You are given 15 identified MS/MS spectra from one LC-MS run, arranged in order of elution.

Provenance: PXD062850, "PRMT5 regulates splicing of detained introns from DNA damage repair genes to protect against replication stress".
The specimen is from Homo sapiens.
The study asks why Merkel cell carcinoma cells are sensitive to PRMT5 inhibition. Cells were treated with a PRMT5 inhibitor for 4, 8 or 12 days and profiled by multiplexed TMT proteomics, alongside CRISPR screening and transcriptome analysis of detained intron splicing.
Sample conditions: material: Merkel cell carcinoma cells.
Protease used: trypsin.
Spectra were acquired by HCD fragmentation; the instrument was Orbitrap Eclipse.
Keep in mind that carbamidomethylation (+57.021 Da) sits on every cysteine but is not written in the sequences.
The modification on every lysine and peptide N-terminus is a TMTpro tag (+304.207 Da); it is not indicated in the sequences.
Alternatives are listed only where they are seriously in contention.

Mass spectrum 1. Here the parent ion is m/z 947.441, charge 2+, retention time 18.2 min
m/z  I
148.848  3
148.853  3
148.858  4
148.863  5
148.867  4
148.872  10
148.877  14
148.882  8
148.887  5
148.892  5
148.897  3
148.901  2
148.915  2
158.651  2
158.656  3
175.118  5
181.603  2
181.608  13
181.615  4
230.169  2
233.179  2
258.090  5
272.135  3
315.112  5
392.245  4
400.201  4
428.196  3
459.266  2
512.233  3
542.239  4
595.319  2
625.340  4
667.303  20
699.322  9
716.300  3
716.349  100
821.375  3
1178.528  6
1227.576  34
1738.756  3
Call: SCDPGLEDPCGLNR [90%]
Source protein: Exportin-5 (XPO5, Q9HAV4)
Precursor neutral mass: 1892.867 Da
Residues the ladder does not order: C2-D3, P4-G5, L6-D8, P9-C10, G11-N13
Fragment assignments: 175.118 y1; 459.266 y4; 716.349 y6; 1227.576 y11; 392.245 b1; 667.303 b3; 821.375 b5; 1178.528 b8; 272.135 y2-NH3; 699.322 y6-NH3; 258.090 int. PC; 315.112 int. PCG; 428.196 int. PCGL; 512.233 int. PGLED; 542.239 int. PCGLN

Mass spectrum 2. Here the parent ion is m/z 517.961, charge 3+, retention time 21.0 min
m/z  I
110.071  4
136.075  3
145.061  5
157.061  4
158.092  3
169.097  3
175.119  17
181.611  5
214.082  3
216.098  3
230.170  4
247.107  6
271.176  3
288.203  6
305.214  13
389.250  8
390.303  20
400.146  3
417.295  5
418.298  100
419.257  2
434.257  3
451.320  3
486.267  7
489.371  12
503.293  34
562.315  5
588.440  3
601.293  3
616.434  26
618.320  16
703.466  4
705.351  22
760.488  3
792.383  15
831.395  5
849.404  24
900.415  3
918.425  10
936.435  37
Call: LVVSGSSDNTIR [99%]
Precursor neutral mass: 1550.861 Da
Residues the ladder does not order: none
Fragment assignments: 175.119 y1; 288.203 y2; 389.250 y3; 503.293 y4; 618.320 y5; 705.351 y6; 792.383 y7; 849.404 y8; 936.435 y9; 418.298 b1; 616.434 b3; 703.466 b4; 760.488 b5; 158.092 y1-NH3; 271.176 y2-NH3; 486.267 y4-NH3; 601.293 y5-NH3; 831.395 y8-H2O; 918.425 y9-H2O; 390.303 a1; 489.371 a2; 588.440 a3; 145.061 int. SG; 216.098 int. NT; 305.214 cleaved tag

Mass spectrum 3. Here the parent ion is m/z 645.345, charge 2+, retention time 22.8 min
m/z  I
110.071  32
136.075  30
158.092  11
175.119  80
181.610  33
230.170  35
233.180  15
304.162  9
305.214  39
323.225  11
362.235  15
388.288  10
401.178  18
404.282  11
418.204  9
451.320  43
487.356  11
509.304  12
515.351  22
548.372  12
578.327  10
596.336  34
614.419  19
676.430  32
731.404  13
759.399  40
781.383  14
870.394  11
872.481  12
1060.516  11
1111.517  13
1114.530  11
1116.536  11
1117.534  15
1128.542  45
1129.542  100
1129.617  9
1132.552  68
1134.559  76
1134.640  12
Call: GFSYLNER [99%]
Source protein: Rapamycin-insensitive companion of mTOR (RICTOR, Q6R327)
Precursor neutral mass: 1288.675 Da
Residues the ladder does not order: none
Fragment assignments: 175.119 y1; 304.162 y2; 418.204 y3; 781.383 y6; 362.235 b1; 509.304 b2; 596.336 b3; 759.399 b4; 872.481 b5; 158.092 y1-NH3; 401.178 y3-NH3; 578.327 b3-H2O; 731.404 a4; 136.075 immonium Y; 305.214 cleaved tag

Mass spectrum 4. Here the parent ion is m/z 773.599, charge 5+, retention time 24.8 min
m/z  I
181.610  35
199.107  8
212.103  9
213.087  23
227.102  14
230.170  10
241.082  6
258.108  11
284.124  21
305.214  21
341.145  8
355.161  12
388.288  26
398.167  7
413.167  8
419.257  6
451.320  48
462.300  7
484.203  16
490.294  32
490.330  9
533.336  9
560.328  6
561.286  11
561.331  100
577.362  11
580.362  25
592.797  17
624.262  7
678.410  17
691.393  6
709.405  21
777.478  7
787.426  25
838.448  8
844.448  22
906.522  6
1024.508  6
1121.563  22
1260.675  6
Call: GGAAPEGPNEAEVTSGKPEQEVPDAEEEK [90%]
Source protein: Nuclear autoantigenic sperm protein (NASP, P49321)
Precursor neutral mass: 3862.959 Da
Residues the ladder does not order: G1-G2, P5-E6, P8-V22, D24-A25
Fragment assignments: 451.320 y1; 580.362 y2; 709.405 y3; 838.448 y4; 1024.508 y6; 1121.563 y7; 561.286 y7++; 419.257 b2; 490.294 b3; 561.331 b4; 787.426 b6; 844.448 b7; 691.393 y3-H2O; 462.300 a3; 533.336 a4; 199.107 int. PE-CO; 212.103 int. PN; 213.087 int. PD; 227.102 int. PE; 258.108 int. EQ; 284.124 int. PEG; 341.145 int. PNE; 355.161 int. PEQ; 398.167 int. EGPN; 413.167 int. PDAE; 484.203 int. PEQE; 490.330 int. GK; 577.362 int. SGK; 624.262 int. PEGPNE; 678.410 int. TSGK; 305.214 cleaved tag

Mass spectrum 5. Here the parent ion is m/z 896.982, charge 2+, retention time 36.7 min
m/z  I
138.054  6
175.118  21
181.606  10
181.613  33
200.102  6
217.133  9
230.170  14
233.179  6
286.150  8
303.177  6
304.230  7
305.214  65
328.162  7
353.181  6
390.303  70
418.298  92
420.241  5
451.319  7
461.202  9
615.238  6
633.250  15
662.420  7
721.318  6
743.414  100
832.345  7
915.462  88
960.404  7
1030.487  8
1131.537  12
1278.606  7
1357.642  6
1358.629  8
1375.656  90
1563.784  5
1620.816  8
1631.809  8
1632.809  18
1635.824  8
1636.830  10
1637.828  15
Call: LPFTDGDAQQLQR [99%]
Source protein: Rap1 GTPase-activating protein 2 (RAP1GAP2, Q684P5)
Precursor neutral mass: 1791.949 Da
Residues the ladder does not order: G6-D7, A8-L11
Fragment assignments: 175.118 y1; 303.177 y2; 743.414 y6; 915.462 y8; 1030.487 y9; 1131.537 y10; 1278.606 y11; 1375.656 y12; 418.298 b1; 662.420 b3; 286.150 y2-NH3; 1357.642 y12-H2O; 1358.629 y12-NH3; 390.303 a1; 200.102 int. AQ; 328.162 int. AQQ; 461.202 int. PFTD; 633.250 int. PFTDGD; 305.214 cleaved tag

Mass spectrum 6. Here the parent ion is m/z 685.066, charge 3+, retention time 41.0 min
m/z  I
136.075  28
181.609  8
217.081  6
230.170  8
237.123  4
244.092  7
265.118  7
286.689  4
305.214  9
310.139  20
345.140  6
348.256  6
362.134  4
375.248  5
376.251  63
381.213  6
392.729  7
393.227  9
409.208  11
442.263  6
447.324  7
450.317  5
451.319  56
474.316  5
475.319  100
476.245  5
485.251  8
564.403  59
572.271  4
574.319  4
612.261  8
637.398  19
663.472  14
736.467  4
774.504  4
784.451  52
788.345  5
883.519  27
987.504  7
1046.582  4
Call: AVPPDVYTDQVIK [99%]
Source protein: Integrator complex subunit 8 (INTS8, Q75QN2)
Precursor neutral mass: 2052.176 Da
Residues the ladder does not order: P3-D5, T8-Q10
Fragment assignments: 451.319 y1; 564.403 y2; 663.472 y3; 376.251 b1; 475.319 b2; 784.451 b5; 883.519 b6; 1046.582 b7; 774.504 y4-NH3; 348.256 a1; 447.324 a2; 217.081 int. TD; 237.123 int. YT-CO; 244.092 int. DQ; 265.118 int. YT; 310.139 int. PPD; 345.140 int. TDQ; 409.208 int. VPPD; 572.271 int. PPDVY; 136.075 immonium Y; 305.214 cleaved tag

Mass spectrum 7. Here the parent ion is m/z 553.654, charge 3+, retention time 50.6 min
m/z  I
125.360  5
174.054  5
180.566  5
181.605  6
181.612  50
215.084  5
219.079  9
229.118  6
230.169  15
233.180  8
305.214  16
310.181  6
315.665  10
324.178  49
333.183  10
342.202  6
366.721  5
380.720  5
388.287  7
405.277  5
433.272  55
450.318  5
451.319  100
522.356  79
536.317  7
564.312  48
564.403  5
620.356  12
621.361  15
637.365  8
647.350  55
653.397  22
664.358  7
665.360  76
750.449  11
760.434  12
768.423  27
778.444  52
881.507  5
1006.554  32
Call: QMTLLDMAK [99%]
Source protein: Tyrosine-protein kinase BAZ1B (BAZ1B, Q9UIG0)
Precursor neutral mass: 1657.940 Da
Residues the ladder does not order: none
Fragment assignments: 451.319 y1; 522.356 y2; 653.397 y3; 768.423 y4; 881.507 y5; 433.272 b1; 564.312 b2; 665.360 b3; 778.444 b4; 1006.554 b6; 647.350 b3-H2O; 760.434 b4-H2O; 405.277 a1; 536.317 a2; 637.365 a3; 750.449 a4; 229.118 int. LD; 342.202 int. LLD; 305.214 cleaved tag

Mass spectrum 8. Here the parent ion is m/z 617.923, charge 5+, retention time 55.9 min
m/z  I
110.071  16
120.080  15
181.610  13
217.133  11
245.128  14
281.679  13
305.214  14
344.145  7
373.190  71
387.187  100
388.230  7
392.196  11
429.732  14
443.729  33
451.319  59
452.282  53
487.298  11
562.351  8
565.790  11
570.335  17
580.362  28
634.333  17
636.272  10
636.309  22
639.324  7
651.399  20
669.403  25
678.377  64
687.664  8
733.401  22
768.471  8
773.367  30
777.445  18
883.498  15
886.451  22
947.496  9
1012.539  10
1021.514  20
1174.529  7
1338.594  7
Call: NCGHIPFFFPTQGHDYVLAEK [90%]
Source protein: Activating signal cointegrator 1 complex subunit 3 (ASCC3, Q8N3C0)
Precursor neutral mass: 3084.579 Da
Residues the ladder does not order: N1-G3, P6-F7, F9-L18
Fragment assignments: 451.319 y1; 580.362 y2; 651.399 y3; 636.309 b3; 773.367 b4; 387.187 b4++; 886.451 b5; 443.729 b5++; 565.790 b7++; 639.324 b8++; 562.351 y2-H2O; 281.679 y2-H2O++; 217.133 int. PF-CO; 245.128 int. PF; 392.196 int. PFF; 636.272 int. PTQGHD; 110.071 immonium H; 120.080 immonium F; 305.214 cleaved tag
Probably co-isolated: FPEVEDVVM[Oxidation]VNVR, 3+, precursor 618.33. Ions: 388.230 y3; 487.298 y4; 634.333 y5; 678.377 b3; 733.401 y6; 777.445 b4; 947.496 y8; 1021.514 b6

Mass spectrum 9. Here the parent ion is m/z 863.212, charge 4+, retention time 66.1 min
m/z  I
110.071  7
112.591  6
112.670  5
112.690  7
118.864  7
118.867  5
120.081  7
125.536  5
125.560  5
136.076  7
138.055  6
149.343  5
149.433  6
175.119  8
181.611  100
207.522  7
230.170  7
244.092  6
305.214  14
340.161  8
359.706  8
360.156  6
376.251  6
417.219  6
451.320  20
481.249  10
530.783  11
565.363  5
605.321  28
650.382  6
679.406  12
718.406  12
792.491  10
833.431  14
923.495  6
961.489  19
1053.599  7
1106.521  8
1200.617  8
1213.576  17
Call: NADIDQVASLAGPGGQVEIEQNFLNNK [90%]
Source protein: Trimethylguanosine synthase (TGS1, Q96RS0)
Precursor neutral mass: 3448.819 Da
Residues the ladder does not order: N1-D3, V7-Q21, N22-F23
Fragment assignments: 451.320 y1; 565.363 y2; 679.406 y3; 792.491 y4; 1053.599 y6; 605.321 b3; 718.406 b4; 833.431 b5; 961.489 b6; 1200.617 b9-H2O; 340.161 int. PGGQ; 120.081 immonium F; 305.214 cleaved tag

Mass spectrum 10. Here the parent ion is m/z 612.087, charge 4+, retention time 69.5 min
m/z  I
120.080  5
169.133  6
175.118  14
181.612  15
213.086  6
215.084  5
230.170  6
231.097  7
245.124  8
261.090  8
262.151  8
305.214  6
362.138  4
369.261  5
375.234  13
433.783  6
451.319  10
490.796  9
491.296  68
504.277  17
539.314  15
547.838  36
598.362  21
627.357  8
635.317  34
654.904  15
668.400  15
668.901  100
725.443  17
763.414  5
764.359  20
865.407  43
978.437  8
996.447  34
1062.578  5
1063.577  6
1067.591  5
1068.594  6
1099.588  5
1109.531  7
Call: KEDLELIMTEMEISR [99%]
Source protein: Huntingtin-interacting protein K (HYPK, Q9NX55)
Precursor neutral mass: 2444.319 Da
Residues the ladder does not order: E5-L6
Fragment assignments: 175.118 y1; 262.151 y2; 375.234 y3; 504.277 y4; 635.317 y5; 764.359 y6; 865.407 y7; 996.447 y8; 1109.531 y9; 369.261 b1++; 433.783 b2++; 491.296 b3++; 547.838 b4++; 668.901 b6++; 725.443 b7++; 245.124 y2-NH3; 978.437 y8-H2O; 213.086 int. TE-H2O; 231.097 int. TE; 261.090 int. EM; 362.138 int. MTE; 305.214 cleaved tag

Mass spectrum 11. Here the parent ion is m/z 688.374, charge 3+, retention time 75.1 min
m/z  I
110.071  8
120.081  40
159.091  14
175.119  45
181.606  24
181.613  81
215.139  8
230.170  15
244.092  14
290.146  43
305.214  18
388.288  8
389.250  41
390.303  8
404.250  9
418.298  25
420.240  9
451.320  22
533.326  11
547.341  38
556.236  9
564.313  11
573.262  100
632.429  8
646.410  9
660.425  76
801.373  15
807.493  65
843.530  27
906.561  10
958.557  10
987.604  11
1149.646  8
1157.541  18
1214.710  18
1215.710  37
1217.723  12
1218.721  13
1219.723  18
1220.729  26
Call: IELFVGGELIDPADDR [99%]
Source protein: Ubiquitin carboxyl-terminal hydrolase 9X (USP9X, Q93008)
Precursor neutral mass: 2062.100 Da
Residues the ladder does not order: G6-E8, I10-D11, P12-D14
Fragment assignments: 175.119 y1; 290.146 y2; 573.262 y5; 801.373 y7; 1157.541 y11; 418.298 b1; 547.341 b2; 660.425 b3; 807.493 b4; 906.561 b5; 1149.646 b8; 556.236 y5-NH3; 390.303 a1; 632.429 a3; 244.092 int. GGE; 120.081 immonium F; 305.214 cleaved tag

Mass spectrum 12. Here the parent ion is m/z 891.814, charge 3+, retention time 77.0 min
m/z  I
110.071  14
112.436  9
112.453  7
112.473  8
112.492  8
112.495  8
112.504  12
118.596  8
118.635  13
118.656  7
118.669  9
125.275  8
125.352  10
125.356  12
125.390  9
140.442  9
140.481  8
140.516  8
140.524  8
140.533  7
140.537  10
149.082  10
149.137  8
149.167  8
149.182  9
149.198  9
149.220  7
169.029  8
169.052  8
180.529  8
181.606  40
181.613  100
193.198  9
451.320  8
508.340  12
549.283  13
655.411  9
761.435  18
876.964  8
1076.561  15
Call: EDVIWELLNHAQEHFGK [90%]
Source protein: Serotransferrin (TF, Q29443)
Precursor neutral mass: 2672.420 Da
Residues the ladder does not order: E1-D2, V3-I4, W5-E6, L7-Q12, E13-H14
Fragment assignments: 451.320 y1; 508.340 y2; 655.411 y3; 549.283 b2; 761.435 b4; 1076.561 b6; 876.964 b12++; 110.071 immonium H

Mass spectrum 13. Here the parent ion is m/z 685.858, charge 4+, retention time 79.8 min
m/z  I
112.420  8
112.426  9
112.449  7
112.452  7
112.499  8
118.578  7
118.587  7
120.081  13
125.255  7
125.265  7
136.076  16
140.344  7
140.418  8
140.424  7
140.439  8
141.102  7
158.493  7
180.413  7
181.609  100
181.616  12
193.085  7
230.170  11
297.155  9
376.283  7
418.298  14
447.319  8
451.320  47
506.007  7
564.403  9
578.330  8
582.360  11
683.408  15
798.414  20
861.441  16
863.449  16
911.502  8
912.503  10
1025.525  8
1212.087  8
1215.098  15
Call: LCYGLNM[Oxidation]DFVDPAQITMK [90%]
Source protein: Ribonucleoside-diphosphate reductase large subunit (RRM1, P23921)
Precursor neutral mass: 2739.403 Da
Residues the ladder does not order: Y3-G4, N6-I15
Fragment assignments: 451.320 y1; 582.360 y2; 683.408 y3; 418.298 b1; 578.330 b2; 798.414 b4; 911.502 b5; 297.155 int. PAQ; 120.081 immonium F; 136.076 immonium Y; 912.503 b5 iso1

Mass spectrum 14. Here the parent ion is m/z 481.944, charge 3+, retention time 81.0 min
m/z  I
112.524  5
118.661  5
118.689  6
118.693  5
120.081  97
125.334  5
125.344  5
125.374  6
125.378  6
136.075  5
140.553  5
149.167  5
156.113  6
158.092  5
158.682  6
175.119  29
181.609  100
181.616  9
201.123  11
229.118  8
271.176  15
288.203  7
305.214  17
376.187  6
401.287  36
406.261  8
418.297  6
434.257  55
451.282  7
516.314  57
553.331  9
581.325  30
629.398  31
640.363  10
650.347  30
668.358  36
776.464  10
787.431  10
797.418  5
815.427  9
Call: EFSFLDILR [99%]
Source protein: TBC1 domain family member 15 (TBC1D15, Q8TC07)
Precursor neutral mass: 1442.810 Da
Residues the ladder does not order: none
Fragment assignments: 175.119 y1; 288.203 y2; 401.287 y3; 516.314 y4; 629.398 y5; 776.464 y6; 434.257 b1; 581.325 b2; 668.358 b3; 815.427 b4; 158.092 y1-NH3; 271.176 y2-NH3; 650.347 b3-H2O; 797.418 b4-H2O; 406.261 a1; 553.331 a2; 640.363 a3; 787.431 a4; 201.123 int. LD-CO; 229.118 int. LD; 376.187 int. FLD; 120.081 immonium F; 305.214 cleaved tag

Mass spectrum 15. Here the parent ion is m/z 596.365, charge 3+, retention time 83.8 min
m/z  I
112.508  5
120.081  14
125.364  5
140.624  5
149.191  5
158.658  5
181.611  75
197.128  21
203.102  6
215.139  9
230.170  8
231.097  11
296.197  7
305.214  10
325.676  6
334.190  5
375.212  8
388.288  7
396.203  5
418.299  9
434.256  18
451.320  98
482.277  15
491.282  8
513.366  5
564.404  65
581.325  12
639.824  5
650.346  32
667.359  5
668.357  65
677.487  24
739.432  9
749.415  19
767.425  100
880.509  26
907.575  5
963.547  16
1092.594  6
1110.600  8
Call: EFSVLTELLK [99%]
Source protein: Zinc finger ZZ-type and EF-hand domain-containing protein 1 (ZZEF1, O43149)
Precursor neutral mass: 1786.073 Da
Residues the ladder does not order: T6-E7
Fragment assignments: 451.320 y1; 564.404 y2; 677.487 y3; 907.575 y5; 434.256 b1; 581.325 b2; 668.357 b3; 767.425 b4; 880.509 b5; 1110.600 b7; 650.346 b3-H2O; 749.415 b4-H2O; 963.547 b6-H2O; 1092.594 b7-H2O; 739.432 a4; 197.128 int. LT-H2O; 203.102 int. TE-CO; 215.139 int. LT; 231.097 int. TE; 120.081 immonium F; 305.214 cleaved tag